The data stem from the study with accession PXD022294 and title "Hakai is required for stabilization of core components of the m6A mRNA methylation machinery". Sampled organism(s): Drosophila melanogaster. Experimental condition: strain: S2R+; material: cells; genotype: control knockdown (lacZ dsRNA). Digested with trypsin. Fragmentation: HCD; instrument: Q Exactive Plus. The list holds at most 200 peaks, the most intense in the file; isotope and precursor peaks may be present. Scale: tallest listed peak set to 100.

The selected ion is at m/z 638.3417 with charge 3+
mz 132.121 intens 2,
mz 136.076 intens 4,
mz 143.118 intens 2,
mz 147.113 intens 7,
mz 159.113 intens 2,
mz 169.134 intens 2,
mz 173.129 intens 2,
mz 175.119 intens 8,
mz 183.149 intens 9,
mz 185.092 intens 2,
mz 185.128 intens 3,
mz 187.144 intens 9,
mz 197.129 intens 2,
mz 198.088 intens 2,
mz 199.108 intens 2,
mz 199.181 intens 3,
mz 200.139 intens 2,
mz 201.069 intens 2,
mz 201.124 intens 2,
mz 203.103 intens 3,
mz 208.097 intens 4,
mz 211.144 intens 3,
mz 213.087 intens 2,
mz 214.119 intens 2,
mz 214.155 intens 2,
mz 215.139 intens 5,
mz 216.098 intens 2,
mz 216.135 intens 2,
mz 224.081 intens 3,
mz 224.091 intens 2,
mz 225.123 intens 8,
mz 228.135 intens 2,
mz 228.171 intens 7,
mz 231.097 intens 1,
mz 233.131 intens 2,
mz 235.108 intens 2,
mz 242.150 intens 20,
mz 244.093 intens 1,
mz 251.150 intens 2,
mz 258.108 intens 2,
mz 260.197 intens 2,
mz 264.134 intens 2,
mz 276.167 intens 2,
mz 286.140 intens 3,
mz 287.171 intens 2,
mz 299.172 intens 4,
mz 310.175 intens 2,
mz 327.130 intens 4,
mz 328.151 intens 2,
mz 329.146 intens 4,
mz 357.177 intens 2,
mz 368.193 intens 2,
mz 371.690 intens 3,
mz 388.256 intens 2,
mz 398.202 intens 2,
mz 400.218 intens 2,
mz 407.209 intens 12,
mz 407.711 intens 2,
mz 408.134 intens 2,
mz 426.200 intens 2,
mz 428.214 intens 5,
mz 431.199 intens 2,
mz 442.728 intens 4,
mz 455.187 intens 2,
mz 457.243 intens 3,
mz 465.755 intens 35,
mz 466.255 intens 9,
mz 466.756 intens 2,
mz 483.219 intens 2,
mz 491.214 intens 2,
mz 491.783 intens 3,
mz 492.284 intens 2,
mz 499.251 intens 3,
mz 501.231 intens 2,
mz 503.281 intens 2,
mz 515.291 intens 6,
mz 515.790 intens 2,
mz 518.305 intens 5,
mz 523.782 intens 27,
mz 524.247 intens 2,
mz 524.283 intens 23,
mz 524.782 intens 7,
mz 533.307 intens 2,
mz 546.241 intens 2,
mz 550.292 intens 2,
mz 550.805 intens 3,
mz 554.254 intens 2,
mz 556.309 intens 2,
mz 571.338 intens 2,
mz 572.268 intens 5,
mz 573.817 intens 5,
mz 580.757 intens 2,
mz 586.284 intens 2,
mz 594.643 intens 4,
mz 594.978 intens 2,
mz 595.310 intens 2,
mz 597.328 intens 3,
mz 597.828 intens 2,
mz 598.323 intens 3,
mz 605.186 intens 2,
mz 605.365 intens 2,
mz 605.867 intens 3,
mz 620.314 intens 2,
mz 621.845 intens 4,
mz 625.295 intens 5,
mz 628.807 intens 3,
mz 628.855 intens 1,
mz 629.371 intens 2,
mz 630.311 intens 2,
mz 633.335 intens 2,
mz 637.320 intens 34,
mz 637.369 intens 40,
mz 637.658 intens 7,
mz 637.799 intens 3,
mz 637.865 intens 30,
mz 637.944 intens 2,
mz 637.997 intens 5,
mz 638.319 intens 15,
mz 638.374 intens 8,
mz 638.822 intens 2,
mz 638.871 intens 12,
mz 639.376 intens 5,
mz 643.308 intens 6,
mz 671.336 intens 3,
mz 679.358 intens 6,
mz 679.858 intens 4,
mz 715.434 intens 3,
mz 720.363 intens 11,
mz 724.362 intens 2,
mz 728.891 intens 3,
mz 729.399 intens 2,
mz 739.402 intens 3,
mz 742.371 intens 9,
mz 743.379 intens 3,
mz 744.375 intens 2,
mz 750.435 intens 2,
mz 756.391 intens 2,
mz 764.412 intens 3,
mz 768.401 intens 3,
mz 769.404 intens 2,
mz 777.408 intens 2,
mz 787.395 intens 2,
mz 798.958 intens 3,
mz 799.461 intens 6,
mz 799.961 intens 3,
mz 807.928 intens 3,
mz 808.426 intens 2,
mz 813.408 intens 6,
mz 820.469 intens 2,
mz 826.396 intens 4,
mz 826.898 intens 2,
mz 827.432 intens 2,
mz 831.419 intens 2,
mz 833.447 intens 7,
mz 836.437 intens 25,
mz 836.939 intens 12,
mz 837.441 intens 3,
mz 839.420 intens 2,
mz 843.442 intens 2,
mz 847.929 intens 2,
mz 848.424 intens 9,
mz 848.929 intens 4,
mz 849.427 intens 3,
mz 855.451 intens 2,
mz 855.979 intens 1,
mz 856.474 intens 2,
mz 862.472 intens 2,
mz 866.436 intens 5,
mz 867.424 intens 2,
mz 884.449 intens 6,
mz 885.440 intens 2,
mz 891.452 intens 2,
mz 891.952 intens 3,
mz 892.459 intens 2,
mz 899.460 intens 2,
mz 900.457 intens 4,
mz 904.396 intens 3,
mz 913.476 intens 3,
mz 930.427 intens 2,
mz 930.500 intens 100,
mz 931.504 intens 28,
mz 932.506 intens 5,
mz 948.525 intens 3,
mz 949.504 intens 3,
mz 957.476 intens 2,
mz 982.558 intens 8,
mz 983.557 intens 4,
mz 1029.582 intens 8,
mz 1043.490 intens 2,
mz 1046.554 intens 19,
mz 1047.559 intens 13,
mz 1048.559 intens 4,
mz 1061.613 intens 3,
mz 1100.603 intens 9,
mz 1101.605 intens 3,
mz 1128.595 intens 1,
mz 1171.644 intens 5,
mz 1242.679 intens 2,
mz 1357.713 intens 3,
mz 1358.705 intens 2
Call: LQGSAVDAAAVPLSDSQKR
Probability: 99%
Modified residues: none
Monoisotopic mass: 1912.0014 Da
Precursor mass error: +1.0 ppm
Explained intensity: 43%
Bonds covered: 16 of 18
Organism: Drosophila melanogaster
Precursor neutral mass: 1912.003 Da
Assignments:
* 175.12 = y(1)
* 518.31 = y(4)
* 633.34 = y(5)
* 720.36 = y(6)
* 833.45 = y(7)
* 930.50 = y(8)
* 465.76 = y(8)^2
* 515.29 = y(9)^2
* 1100.60 = y(10)
* 550.81 = y(10)^2
* 1171.64 = y(11)
* 1242.68 = y(12)
* 621.85 = y(12)^2
* 1357.71 = y(13)
* 679.36 = y(13)^2
* 728.89 = y(14)^2
* 764.41 = y(15)^2
* 807.93 = y(16)^2
* 836.44 = y(17)^2
* 900.46 = y(18)^2
* 242.15 = b(2)
* 299.17 = b(3)
* 457.24 = b(5)
* 556.31 = b(6)
* 671.34 = b(7)
* 742.37 = b(8)
* 813.41 = b(9)
* 884.45 = b(10)
* 913.48 = y(8)-NH3
* 827.43 = y(17)-H2O^2
* 891.45 = y(18)-H2O^2
* 225.12 = b(2)-NH3
* 368.19 = b(4)-H2O
* 724.36 = b(8)-H2O
* 866.44 = b(10)-H2O
* 867.42 = b(10)-NH3
* 214.16 = a(2)
* 169.13 = VP-CO internal
* 173.13 = LS-CO internal
* 183.15 = PL-CO internal
* 197.13 = VP internal
* 198.09 = SQ-H2O internal
* 201.12 = LS internal
* 211.14 = PL internal
* 214.12 = AAA internal
* 216.10 = SQ internal
* 258.11 = DAA internal
* 286.14 = AVD internal
* 329.15 = DAAA internal
* 357.18 = AVDA internal
* 466.26 = y(8)^2 isotope
* 466.76 = y(8)^2 2nd isotope
* 515.79 = y(9)^2 isotope
* 679.86 = y(13)^2 isotope
* 743.38 = b(8) isotope
* 808.43 = y(16)^2 isotope
* 836.94 = y(17)^2 isotope
* 837.44 = y(17)^2 2nd isotope
* 891.95 = y(18)-H2O^2 isotope
* 892.46 = y(18)-H2O^2 2nd isotope
* 931.50 = y(8) isotope
* 932.51 = y(8) 2nd isotope
* 1101.61 = y(10) isotope
* 1358.71 = y(13) isotope
Probably mixed in: KVPSM(ox)VLDQLK (2+, m/z 637.36): y(1) 147.11, b(2) 228.17, y(2) 260.20, y(3) 388.26, y(4) 503.28, y(6) 715.43, y(7) 862.47, y(8) 949.50, y(9) 1046.55